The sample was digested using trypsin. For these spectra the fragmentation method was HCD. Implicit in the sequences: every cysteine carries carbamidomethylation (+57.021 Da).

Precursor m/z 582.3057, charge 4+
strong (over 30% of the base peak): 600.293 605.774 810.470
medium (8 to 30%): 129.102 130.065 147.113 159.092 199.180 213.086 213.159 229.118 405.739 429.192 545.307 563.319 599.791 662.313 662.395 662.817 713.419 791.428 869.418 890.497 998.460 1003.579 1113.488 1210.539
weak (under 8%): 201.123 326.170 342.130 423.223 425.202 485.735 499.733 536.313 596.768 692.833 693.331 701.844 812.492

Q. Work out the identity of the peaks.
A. 147.113 y_1 +K, 425.202 y_3 +YD, 869.418 y_7, 998.460 y_8 +E, 499.733 y_8++, 1113.488 y_9 +D, 1210.539 y_10 +P, 605.774 y_10++, 662.313 y_11++ +L, 563.319 b_5, 791.428 b_7 +VE, 890.497 b_8 +V, 1003.579 b_9 +L, 129.102 y_1-H2O, 596.768 y_10-H2O++, 545.307 b_5-H2O, 201.123 internal-TV, 213.086 internal-PD, 213.159 internal-VL, 229.118 internal-VE, 326.170 internal-LPD, 342.130 internal-PDE, 662.817 y_11++ iso1

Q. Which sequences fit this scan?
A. KVSFTVEVLLPDEGMQKYDK (high, 99%)

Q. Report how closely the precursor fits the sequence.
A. From the calculated m/z, 582.3054, an error of +0.5 ppm follows.

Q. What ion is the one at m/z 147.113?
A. The peak at m/z 147.113 comes from y_1, that is, the last residue (K), charge 1+.

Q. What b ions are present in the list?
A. b5, b7, b8 and b9.

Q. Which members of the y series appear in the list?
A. y1, y3, y7, y8, y9, y10 and y11.